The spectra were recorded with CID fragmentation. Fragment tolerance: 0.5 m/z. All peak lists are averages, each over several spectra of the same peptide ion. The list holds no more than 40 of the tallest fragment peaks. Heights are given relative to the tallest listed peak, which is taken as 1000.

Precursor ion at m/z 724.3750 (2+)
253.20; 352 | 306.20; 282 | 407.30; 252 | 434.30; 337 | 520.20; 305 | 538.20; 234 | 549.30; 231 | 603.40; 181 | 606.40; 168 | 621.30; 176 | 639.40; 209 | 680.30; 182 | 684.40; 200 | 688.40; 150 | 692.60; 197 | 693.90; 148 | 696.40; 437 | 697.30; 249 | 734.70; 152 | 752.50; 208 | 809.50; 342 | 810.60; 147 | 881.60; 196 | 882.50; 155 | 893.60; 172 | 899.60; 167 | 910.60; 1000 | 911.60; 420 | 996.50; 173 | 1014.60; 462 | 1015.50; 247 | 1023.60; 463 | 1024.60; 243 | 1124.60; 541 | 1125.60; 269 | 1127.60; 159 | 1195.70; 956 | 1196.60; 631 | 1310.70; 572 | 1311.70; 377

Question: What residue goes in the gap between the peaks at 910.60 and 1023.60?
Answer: Here the gap is 113.00, a match for leucine or isoleucine (L/I) with its residue mass of 113.08.

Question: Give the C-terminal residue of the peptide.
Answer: K (lysine).

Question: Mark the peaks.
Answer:
ion	m/z
y(4)+	434.30
y(5)+	549.30
y(6)+	696.40
y(7)+	809.50
y(8)+	910.60
y(9)+	1023.60
y(10)+	1124.60
y(11)+	1195.70
y(12)+	1310.70
b(2)+	253.20
b(5)+	538.20
b(6)+	639.40
b(7)+	752.50
b(8)+	899.60
b(9)+	1014.60
b(10)+	1127.60
y(8)-NH3+	893.60
b(3)-H2O+	306.20
b(4)-H2O+	407.30
b(5)-H2O+	520.20
b(6)-H2O+	621.30
b(9)-H2O+	996.50
y(6)+ isotope	697.30
y(7)+ isotope	810.60
y(8)+ isotope	911.60
b(9)+ isotope	1015.50
y(9)+ isotope	1024.60
y(10)+ isotope	1125.60
y(11)+ isotope	1196.60
y(12)+ isotope	1311.70

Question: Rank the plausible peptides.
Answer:
* HDATITLFDLSSK	almost certain

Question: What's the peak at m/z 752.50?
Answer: Identity of m/z 752.50: b(7)+ - the first 7 residues (HDATITL), charge 1+.